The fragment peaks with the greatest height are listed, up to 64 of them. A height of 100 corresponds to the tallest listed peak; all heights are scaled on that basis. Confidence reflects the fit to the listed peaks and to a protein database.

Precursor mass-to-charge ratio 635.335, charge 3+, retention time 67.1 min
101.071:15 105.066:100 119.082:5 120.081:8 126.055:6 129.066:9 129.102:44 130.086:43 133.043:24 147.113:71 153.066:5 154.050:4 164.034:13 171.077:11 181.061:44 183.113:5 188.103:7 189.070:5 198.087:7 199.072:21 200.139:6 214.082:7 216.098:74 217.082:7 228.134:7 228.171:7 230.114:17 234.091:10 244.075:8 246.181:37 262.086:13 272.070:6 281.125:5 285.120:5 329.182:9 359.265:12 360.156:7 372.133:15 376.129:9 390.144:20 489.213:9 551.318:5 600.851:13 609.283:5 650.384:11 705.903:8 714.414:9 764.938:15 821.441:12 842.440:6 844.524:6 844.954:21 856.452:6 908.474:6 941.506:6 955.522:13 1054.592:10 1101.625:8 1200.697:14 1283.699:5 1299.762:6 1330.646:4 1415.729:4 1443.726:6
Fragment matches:
mz,ion
147.11,y1 +K
246.18,y2 +V
359.27,y3 +L
844.52,y7
1101.63,y9 +QE
551.32,y9++
1200.70,y10 +V
600.85,y10++
1299.76,y11 +V
650.38,y11++
714.41,y12++ +Q
764.94,y13++ +T
844.95,y14++ +C[+57.0215]
216.10,b2 +SQ
376.13,b3 +C[+57.0215]
129.10,y1-H2O
130.09,y1-NH3
228.17,y2-H2O
705.90,y12-NH3++
198.09,b2-H2O
199.07,b2-NH3
188.10,a2
200.14,int QV-CO
217.08,int ES
228.13,int QV
230.11,int TQ
234.09,int C[+57.0215]T-CO
244.08,int C[+57.0215]T-H2O
262.09,int C[+57.0215]T
329.18,int TQV
372.13,int QC[+57.0215]T-H2O
390.14,int QC[+57.0215]T
489.21,int C[+57.0215]TQV
101.07,imm. Q
133.04,imm. C(cam)
Matches: {"SQC[+57.0215]TQVVQERESLLVK": "very strong, 99%"}
Elemental formula: C79H138N24O28S
Calculated monoisotopic mass: 1902.9833 Da
Intensity explained: 65%
Protein: Desmoplakin (Dsp, E9Q557)
Location: 1815-1830
Organism: Mus musculus
Observed mass: 1902.983 Da
Stretches of unproven order: S1-Q2, Q8-E9, R10-L13

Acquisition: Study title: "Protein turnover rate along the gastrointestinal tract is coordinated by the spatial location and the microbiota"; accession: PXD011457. The sample was prepared from Mus musculus. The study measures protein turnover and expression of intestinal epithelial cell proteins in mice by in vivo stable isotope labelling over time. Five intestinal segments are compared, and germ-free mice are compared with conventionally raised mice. Conditions of this sample: fraction: SAX fraction pH 11. Protease: trypsin. Acquired with HCD fragmentation.